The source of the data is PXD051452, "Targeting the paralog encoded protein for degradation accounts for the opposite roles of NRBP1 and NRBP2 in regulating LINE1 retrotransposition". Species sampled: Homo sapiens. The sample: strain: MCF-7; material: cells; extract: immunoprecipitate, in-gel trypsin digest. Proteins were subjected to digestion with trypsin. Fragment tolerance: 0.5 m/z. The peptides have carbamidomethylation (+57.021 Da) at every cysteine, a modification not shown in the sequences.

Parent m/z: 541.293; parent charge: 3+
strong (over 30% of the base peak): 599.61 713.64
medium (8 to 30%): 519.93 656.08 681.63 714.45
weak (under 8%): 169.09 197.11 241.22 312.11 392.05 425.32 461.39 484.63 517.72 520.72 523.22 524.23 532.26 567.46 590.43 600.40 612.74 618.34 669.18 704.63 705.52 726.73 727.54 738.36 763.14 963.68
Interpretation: (+26)-AVDIPHM(ox)DIEALKK [favoured]
Measured neutral mass: 1620.857 Da
Peaks accounted for: a2+ 169.09, b2+ 197.11, b3+ 312.11, b4+ 425.32, b9++ 517.72, y10++ 599.61, y11++ 656.08, y12++ 713.64